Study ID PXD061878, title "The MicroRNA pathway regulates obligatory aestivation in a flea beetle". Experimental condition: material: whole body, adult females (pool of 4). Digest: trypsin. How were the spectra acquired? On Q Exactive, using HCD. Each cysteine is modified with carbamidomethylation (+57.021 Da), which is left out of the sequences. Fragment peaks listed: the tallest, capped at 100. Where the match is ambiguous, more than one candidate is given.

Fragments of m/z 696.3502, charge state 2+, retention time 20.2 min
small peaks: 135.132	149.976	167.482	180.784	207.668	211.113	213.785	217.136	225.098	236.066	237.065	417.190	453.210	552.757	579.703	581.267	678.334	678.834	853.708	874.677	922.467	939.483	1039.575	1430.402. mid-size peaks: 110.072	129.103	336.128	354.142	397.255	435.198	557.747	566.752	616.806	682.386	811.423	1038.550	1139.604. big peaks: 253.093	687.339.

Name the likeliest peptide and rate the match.
DHTVQEGLDHIK
Match confidence: confident, 99%

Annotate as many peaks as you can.
y3 397.255, y6 682.386, y7 811.423, y8 939.483, y9 1038.550, y10 1139.604, b2 253.093, b3 354.142, b4 453.210, b5 581.267, b10^2 566.752, y1-H2O 129.103, y8-NH3 922.467, b3-H2O 336.128, b4-H2O 435.198, b10-H2O^2 557.747, a2 225.098, prec-H2O^2 687.339, immonium H 110.072

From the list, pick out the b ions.
b2, b3, b4, b5 and b10.

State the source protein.
Delta(3,5)-Delta(2,4)-dienoyl-CoA isomerase, mitochondrial (PSYICH_LOCUS7650, A0A9P0GBH5), residues 217 to 228.